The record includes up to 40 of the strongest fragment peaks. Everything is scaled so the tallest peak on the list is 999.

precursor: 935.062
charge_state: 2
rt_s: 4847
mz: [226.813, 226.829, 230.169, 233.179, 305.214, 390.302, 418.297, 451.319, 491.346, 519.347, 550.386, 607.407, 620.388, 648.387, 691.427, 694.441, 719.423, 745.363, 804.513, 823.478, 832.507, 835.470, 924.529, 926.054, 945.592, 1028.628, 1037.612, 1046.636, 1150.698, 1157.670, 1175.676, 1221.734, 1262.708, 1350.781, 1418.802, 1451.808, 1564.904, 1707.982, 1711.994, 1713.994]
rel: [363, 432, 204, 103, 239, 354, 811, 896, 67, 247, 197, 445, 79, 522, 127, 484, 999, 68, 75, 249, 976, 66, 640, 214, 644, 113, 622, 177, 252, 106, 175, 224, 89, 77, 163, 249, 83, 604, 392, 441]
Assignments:
451.319,y1
550.386,y2
607.407,y3
694.441,y4
823.478,y5
924.529,y6
1037.612,y7
1150.698,y8
1221.734,y9
1350.781,y10
1451.808,y11
418.297,b1
519.347,b2
648.387,b3
719.423,b4
832.507,b5
945.592,b6
1046.636,b7
1175.676,b8
1262.708,b9
1418.802,b11
1028.628,b7-H2O
1157.670,b8-H2O
390.302,a1
491.346,a2
620.388,a3
691.427,a4
804.513,a5
926.054,parent-H2O++
305.214,cleaved tag
Call: (tmtpro)-ITEAILTESGVK(tmtpro) 99%
Elemental formula: C71[13C]14H147N15[15N]4O26
Calculated monoisotopic mass: 1868.1116 Da
Bond coverage: 11 of 11
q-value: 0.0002
Observed mass: 1868.109 Da
Residues the ladder does not order: none

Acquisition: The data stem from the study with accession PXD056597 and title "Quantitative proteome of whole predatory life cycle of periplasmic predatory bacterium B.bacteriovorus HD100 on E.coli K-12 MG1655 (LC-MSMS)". Taxonomy: Bdellovibrio bacteriovorus HD100. Sample conditions: strain: HD100 and K-12 MG1655; material: cell pellet; genotype: wild type; medium: Ca/HEPES buffer. Peptides were generated by digestion with trypsin. Mass spectrometer used: Orbitrap Fusion Lumos.